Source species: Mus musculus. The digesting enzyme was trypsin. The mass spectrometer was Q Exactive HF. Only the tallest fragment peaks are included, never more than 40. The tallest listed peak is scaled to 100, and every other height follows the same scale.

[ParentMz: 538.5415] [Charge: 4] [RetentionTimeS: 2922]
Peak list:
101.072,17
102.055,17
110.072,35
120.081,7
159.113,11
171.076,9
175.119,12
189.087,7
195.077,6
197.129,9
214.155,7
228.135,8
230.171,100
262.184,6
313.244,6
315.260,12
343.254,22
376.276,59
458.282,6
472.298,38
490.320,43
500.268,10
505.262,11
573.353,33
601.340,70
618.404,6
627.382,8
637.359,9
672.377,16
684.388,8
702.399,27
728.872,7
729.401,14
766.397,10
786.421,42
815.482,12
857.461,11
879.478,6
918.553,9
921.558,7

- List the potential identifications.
  (tmt)-LEEAGGATSVQIEM(ox)NK(tmt)
Confidence: firm
Could also be: -

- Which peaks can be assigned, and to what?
  230.171 -> intact tag | 601.340 -> b(3) | 376.276 -> y(1) | 490.320 -> y(2) | 786.421 -> b(6) | 472.298 -> b(2) | 573.353 -> y(3)-CH4SO | 702.399 -> y(4)-CH4SO | 343.254 -> b(1) | 101.072 -> Imm-Q | 102.055 -> Imm-E | 672.377 -> b(4) | 729.401 -> b(5) | 315.260 -> a(1) | 815.482 -> y(5)-CH4SO | 857.461 -> b(7) | 766.397 -> y(4) | 171.076 -> int TS-H2O | 637.359 -> y(3) | 228.135 -> int VQ | 189.087 -> int TS | 879.478 -> y(5)

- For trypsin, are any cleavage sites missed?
  Missed cleavages: none.

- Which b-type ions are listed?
  b1, b2, b3, b4, b5, b6 and b7.

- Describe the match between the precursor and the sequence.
  The calculated value is m/z 538.5396, and the resulting error is +3.4 ppm.